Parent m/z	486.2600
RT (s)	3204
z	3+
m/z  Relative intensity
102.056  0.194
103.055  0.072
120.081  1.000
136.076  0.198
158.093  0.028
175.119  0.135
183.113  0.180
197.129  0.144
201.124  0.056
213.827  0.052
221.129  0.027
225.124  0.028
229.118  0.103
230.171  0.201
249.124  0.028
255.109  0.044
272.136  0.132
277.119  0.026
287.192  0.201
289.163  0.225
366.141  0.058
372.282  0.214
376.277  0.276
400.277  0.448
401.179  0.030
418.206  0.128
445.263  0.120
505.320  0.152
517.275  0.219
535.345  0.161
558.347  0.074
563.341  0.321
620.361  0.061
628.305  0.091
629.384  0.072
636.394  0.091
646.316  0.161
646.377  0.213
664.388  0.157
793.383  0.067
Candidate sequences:
1. [TMT6plex]-GLYTFEVENR | 99%
Chemical formula: C63[13C]4H102N15[15N]O20
Error: +1.4 ppm
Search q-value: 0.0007
Organism: Mus musculus
Precursor neutral mass: 1455.758 Da
Order not fixed by the main ion series: none
Explained peaks: Imm-E (102.056), Imm-F (120.081), Imm-Y (136.076), y1-NH3 (158.093), y1 (175.119), int EV-CO (201.124), int TF-CO (221.129), int EV (229.118), whole tag (230.171), int TF (249.124), y2-NH3 (272.136), int FE (277.119), b1 (287.192), y2 (289.163), a2 (372.282), b2 (400.277), y3-NH3 (401.179), y3 (418.206), y4 (517.275), a3 (535.345), b3 (563.341), y5-H2O (628.305), a4 (636.394), y5 (646.316), b4-H2O (646.377), b4 (664.388), y6 (793.383)

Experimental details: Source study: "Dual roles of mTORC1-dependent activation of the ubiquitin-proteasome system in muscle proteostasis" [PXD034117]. Taxon: Mus musculus. Proteomics of mouse muscle with chronic mTORC1 stimulation through muscle-specific Tsc1 deletion, with or without PKB/Akt stimulation, compared with controls. The study tests how mTORC1 drives ubiquitin-proteasome system stimulation and muscle atrophy. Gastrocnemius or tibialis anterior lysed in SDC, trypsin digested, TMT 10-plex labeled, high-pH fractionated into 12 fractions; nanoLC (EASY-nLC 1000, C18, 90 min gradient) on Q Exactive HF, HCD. Sample conditions: material: skeletal muscle. The protein sample was treated with trypsin for digestion. Instrument | Q Exactive HF.